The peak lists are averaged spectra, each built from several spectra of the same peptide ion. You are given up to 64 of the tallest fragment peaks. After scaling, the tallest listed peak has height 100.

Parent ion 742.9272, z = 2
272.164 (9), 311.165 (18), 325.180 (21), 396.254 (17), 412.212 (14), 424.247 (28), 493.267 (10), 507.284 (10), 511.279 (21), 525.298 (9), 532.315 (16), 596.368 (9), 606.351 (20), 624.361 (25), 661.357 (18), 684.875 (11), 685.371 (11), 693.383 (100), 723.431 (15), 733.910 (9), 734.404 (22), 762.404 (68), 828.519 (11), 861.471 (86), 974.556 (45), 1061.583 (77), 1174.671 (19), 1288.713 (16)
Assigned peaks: y2 at 272.164 | y4 at 532.315 | y5 at 661.357 | y6 at 762.404 | y7 at 861.471 | y8 at 974.556 | y9 at 1061.583 | y10 at 1174.671 | y11 at 1288.713 | y12++ at 693.383 | b3 at 311.165 | b4 at 424.247 | b5 at 511.279 | b6 at 624.361 | b7 at 723.431 | y12-NH3++ at 684.875 | b5-H2O at 493.267 | b6-H2O at 606.351 | a4 at 396.254 | a6 at 596.368 | precursor-H2O++ at 733.910 | precursor-NH3++ at 734.404 | int(PNL) at 325.180 | int(PNLS) at 412.212 | int(PNLSI) at 525.298 | y12-NH3++ M+1 at 685.371
Candidate: VPNLSIVTEFLPR
Probability correct: 0.99
Mods: none
Matched intensity: 97%
Bonds covered: 10 of 12
Order taken from the database: F10-L11, P12-R13

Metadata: Origin (species): Zea mays. Fragmentation: CID.